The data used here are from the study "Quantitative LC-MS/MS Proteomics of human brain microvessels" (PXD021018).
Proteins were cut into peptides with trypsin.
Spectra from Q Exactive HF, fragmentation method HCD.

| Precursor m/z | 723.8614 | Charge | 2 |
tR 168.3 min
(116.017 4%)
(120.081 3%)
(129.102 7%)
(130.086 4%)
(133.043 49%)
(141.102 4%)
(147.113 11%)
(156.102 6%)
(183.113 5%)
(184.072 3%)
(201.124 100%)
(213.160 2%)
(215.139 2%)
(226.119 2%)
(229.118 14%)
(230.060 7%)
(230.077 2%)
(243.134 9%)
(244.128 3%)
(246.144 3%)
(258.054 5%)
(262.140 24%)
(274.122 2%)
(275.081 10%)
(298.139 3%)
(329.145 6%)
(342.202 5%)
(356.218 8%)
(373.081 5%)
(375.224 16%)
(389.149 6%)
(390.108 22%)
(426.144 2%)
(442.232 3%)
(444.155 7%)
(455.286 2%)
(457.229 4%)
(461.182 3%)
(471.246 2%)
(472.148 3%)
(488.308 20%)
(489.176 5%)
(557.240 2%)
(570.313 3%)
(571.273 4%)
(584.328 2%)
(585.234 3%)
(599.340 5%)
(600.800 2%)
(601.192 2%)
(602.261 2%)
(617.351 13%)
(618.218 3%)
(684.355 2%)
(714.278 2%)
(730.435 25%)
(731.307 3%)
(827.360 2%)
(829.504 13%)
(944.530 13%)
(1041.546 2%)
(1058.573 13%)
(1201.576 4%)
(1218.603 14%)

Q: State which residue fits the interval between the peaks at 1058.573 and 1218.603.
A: Spacing 160.030 -> cysteine (C) with carbamidomethylation, residue mass 160.031.

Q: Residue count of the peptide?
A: Residues: 12.

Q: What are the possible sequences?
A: DIC[Carbamidomethyl]NDVLELLDK
Estimated probability: 99%

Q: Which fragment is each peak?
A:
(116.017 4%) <?>
(120.081 3%) <?>
(129.102 7%) <y1-H2O>
(130.086 4%) <y1-NH3>
(133.043 49%) <C(cam) immonium>
(141.102 4%) <?>
(147.113 11%) <y1>
(156.102 6%) <?>
(183.113 5%) <?>
(184.072 3%) <?>
(201.124 100%) <a2>
(213.160 2%) <internal-VL>
(215.139 2%) <internal-LE-CO>
(226.119 2%) <?>
(229.118 14%) <b2>
(230.060 7%) <?>
(230.077 2%) <internal-ND>
(243.134 9%) <internal-LE>
(244.128 3%) <y2-H2O>
(246.144 3%) <?>
(258.054 5%) <?>
(262.140 24%) <y2>
(274.122 2%) <internal-IC[Carbamidomethyl]>
(275.081 10%) <internal-C[Carbamidomethyl]N>
(298.139 3%) <?>
(329.145 6%) <internal-NDV>
(342.202 5%) <internal-VLE>
(356.218 8%) <internal-LEL>
(373.081 5%) <?>
(375.224 16%) <y3>
(389.149 6%) <b3>
(390.108 22%) <internal-C[Carbamidomethyl]ND>
(426.144 2%) <?>
(442.232 3%) <internal-NDVL>
(444.155 7%) <?>
(455.286 2%) <internal-VLEL>
(457.229 4%) <internal-DVLE>
(461.182 3%) <?>
(471.246 2%) <internal-ELLD>
(472.148 3%) <?>
(488.308 20%) <y4>
(489.176 5%) <internal-C[Carbamidomethyl]NDV>
(557.240 2%) <?>
(570.313 3%) <?>
(571.273 4%) <?>
(584.328 2%) <?>
(585.234 3%) <?>
(599.340 5%) <y5-H2O>
(600.800 2%) <y10-H2O²⁺>
(601.192 2%) <b5-NH3>
(602.261 2%) <?>
(617.351 13%) <y5>
(618.218 3%) <b5>
(684.355 2%) <?>
(714.278 2%) <?>
(730.435 25%) <y6>
(731.307 3%) <?>
(827.360 2%) <?>
(829.504 13%) <y7>
(944.530 13%) <y8>
(1041.546 2%) <y9-NH3>
(1058.573 13%) <y9>
(1201.576 4%) <y10-NH3>
(1218.603 14%) <y10>

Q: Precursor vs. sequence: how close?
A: Theory gives m/z 723.8609; the error is then +0.7 ppm.